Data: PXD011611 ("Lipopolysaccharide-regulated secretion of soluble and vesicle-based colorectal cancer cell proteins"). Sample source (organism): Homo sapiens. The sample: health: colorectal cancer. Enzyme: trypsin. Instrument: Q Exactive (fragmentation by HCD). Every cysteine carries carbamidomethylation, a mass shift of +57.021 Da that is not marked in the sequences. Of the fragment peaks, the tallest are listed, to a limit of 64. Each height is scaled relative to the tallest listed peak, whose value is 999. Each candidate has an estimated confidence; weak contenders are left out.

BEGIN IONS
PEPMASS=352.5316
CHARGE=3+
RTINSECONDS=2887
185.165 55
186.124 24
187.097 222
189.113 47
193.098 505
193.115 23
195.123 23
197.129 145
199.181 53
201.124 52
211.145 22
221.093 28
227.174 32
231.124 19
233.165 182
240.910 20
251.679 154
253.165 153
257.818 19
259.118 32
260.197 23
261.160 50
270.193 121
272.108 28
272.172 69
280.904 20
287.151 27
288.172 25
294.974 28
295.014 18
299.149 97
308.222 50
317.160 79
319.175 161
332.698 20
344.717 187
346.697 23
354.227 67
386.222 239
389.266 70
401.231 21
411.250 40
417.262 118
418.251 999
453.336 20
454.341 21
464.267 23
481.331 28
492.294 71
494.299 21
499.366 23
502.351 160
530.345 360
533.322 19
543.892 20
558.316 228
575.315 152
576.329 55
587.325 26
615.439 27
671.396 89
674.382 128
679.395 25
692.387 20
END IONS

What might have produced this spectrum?
GYFLFRPR
Estimated confidence: 98%
Alternatives: none

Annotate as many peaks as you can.
  193.098 a2
  221.093 b2
  272.172 y2
  288.172 y4^2
  344.717 y5^2
  401.231 int FRP
  411.250 y3-NH3
  417.262 int LFR
  418.251 y6^2
  558.316 y4-NH3
  671.396 y5-NH3

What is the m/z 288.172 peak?
At m/z 288.172: y4^2, corresponding to the last 4 residues (FRPR), charge 2+.